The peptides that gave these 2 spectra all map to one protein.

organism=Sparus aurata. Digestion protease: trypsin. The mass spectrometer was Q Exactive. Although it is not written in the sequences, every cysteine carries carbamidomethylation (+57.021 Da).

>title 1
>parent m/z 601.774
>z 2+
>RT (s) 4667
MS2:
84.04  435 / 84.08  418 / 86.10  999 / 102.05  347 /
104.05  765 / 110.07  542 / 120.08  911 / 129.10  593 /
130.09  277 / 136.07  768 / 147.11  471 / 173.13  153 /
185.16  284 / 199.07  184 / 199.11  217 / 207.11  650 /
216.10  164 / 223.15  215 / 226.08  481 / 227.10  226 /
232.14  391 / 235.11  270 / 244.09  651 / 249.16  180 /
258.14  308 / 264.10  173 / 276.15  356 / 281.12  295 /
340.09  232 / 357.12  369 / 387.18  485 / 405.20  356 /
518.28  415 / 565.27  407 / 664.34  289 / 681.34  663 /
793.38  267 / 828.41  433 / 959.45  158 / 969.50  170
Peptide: ENMFYIEEK
Chance of being right: 0.99
Labelled peaks: 84.04 = Imm-E-H2O | 84.08 = Imm-K-NH3 | 86.10 = Imm-L/I | 102.05 = a1 | 104.05 = Imm-M | 120.08 = Imm-F | 129.10 = y1-H2O | 130.09 = y1-NH3 | 136.07 = Imm-Y | 147.11 = y1 | 216.10 = a2 | 226.08 = b2-H2O | 244.09 = b2 | 258.14 = y2-H2O | 276.15 = y2 | 357.12 = b3-H2O | 387.18 = y3-H2O | 405.20 = y3 | 518.28 = y4 | 681.34 = y5 | 828.41 = y6 | 959.45 = y7

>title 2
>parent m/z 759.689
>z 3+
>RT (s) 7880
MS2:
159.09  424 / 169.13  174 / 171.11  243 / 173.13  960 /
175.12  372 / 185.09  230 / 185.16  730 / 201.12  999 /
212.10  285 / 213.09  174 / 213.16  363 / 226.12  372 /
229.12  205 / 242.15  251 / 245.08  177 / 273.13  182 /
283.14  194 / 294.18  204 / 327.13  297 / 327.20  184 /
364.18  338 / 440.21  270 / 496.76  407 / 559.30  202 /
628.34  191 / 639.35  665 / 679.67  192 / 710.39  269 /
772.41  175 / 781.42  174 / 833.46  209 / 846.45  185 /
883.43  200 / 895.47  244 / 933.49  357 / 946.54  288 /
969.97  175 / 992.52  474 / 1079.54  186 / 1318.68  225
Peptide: TVYVTGFDEDASPNAAPFTFK
Chance of being right: 0.90
Labelled peaks: 173.13 = a2 | 185.09 = SP internal | 201.12 = b2 | 212.10 = PN internal | 245.08 = DE internal | 283.14 = PNA internal | 294.18 = y2 | 364.18 = b3 | 496.76 = y9(2+) | 639.35 = y5 | 710.39 = y6 | 781.42 = y7 | 895.47 = y8 | 992.52 = y9 | 1079.54 = y10

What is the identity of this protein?
Uncharacterized LOC115591284 (LOC115591284, A0A671UTC1).